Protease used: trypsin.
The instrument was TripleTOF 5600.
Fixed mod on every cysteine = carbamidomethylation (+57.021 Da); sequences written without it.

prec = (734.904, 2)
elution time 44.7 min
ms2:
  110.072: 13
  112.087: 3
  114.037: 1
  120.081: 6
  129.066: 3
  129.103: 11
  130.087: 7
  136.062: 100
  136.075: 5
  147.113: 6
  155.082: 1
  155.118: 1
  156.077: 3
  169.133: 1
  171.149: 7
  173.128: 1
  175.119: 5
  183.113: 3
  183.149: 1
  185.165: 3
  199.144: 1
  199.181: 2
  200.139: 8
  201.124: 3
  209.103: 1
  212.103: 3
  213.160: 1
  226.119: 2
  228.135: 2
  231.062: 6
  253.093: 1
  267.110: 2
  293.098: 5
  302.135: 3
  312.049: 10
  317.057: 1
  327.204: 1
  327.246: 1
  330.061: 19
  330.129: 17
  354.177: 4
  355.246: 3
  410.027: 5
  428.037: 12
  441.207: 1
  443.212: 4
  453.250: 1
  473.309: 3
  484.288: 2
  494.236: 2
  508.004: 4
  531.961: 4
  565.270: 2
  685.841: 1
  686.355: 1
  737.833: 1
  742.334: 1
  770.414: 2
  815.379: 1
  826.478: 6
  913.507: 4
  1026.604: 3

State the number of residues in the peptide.
Residues: 13.

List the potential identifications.
- DDVILSPQQVQVK, 99%

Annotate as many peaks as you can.
147.113 y(1); 473.309 y(4); 826.478 y(7); 913.507 y(8); 1026.604 y(9); 231.062 b(2); 330.129 b(3); 443.212 b(4); 129.103 y(1)-H2O; 130.087 y(1)-NH3; 302.135 a(3)